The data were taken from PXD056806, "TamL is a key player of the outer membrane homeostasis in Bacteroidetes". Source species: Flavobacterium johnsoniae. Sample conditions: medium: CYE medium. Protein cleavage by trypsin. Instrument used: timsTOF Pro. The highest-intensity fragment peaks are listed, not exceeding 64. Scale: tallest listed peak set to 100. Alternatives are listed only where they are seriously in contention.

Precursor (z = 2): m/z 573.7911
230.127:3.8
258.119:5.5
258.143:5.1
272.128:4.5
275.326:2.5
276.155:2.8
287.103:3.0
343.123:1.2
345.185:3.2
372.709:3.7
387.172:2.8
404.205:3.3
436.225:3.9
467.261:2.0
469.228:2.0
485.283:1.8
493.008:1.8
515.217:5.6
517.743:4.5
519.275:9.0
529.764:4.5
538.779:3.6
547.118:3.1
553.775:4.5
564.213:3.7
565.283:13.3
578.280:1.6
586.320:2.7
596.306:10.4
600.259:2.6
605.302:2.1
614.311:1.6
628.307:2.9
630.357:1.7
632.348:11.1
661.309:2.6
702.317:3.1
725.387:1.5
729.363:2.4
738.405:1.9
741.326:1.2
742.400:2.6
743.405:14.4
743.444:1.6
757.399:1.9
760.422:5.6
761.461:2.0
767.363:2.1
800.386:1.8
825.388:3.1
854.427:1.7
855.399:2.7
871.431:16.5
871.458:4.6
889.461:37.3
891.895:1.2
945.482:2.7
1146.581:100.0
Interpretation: AWEQIKDEK
ID confidence: 0.99
PTMs: none
Elemental formula: C51H79N13O17
Calculated mass: 1145.5717 Da
Cleavages seen: 5 of 8
Protein: Glycoside hydrolase (BKM63_19740, A0A1J7BND2)
Protein positions: 323-331
Organism: Flavobacterium johnsoniae
Measured neutral mass: 1145.568 Da
Stretches of unproven order: A1-W2, K6-D7, E8-K9
Annotated peaks: 230.127: a2 | 258.119: b2 | 258.143: y2-H2O | 276.155: y2 | 387.172: b3 | 436.225: b7 2+ | 515.217: b4 | 519.275: y4 | 529.764: y8-NH3 2+ | 565.283: parent-NH3 2+ | 628.307: b5 | 738.405: b6-H2O | 742.400: y6-H2O | 743.405: y6-NH3 | 760.422: y6 | 871.431: b7 | 871.458: y7-H2O | 889.461: y7 | 1146.581: parent